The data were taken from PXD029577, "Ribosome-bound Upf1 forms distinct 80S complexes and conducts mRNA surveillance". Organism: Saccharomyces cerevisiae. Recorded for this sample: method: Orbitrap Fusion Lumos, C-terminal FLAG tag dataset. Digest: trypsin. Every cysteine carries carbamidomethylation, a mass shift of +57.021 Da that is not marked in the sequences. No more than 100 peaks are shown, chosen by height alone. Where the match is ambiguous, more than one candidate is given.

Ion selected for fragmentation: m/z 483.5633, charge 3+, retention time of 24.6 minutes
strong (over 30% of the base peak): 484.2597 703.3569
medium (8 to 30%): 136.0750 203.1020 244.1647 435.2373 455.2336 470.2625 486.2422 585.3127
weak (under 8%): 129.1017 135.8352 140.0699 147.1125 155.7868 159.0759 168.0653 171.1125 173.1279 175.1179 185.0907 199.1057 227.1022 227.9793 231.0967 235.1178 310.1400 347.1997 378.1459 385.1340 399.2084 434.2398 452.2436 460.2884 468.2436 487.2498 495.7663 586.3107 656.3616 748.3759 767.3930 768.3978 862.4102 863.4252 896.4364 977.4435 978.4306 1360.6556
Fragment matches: y1 +R (175.1179), y3 +SH (399.2084), y4 +S (486.2422), y5 +V (585.3127), y6 +Y (748.3759), y7 +N (862.4102), y8 +D (977.4435), b2 +TE (231.0967), a2 (203.1020), imm Y (136.0750), y4 isotope (487.2498), y5 isotope (586.3107)
Assignment: TEAGLDNYVSSHR, probability 99%
Modifications: none; Chemical formula: C60H93N19O23; Explained intensity: 28%; Cleavages seen: 8 of 12; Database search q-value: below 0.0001; Source protein: Sterol regulatory element-binding protein ECM22 (ECM22, Q05958); Residues: 560-572; Species: Saccharomyces cerevisiae; Neutral mass: 1447.668 Da